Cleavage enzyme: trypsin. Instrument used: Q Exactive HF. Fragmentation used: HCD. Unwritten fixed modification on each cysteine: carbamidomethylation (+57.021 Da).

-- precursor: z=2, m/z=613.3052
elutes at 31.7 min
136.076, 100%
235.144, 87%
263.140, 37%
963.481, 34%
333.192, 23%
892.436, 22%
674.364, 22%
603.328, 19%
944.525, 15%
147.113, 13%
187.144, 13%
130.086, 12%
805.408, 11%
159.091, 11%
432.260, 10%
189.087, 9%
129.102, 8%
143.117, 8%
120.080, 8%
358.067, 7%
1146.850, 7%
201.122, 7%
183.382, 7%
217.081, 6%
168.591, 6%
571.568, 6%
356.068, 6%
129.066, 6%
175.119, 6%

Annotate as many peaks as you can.
int AG (129.07), y1-H2O (129.10), y1-NH3 (130.09), imm. Y (136.08), y1 (147.11), imm. W (159.09), a2 (235.14), b2 (263.14), y2 (333.19), y3 (432.26), y5 (603.33), y6 (674.36), y7 (805.41), y8 (892.44), y9 (963.48)

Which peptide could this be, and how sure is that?
* VYASMAGNVWK: 99%

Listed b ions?
b2.

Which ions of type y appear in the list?
y1, y2, y3, y5, y6, y7, y8 and y9.

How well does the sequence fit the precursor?
The theoretical value, m/z 613.3053, yields a relative error of -0.2 ppm.

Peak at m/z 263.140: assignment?
Assignment for m/z 263.140: b2, i.e. the first 2 residues (VY), charge 1+.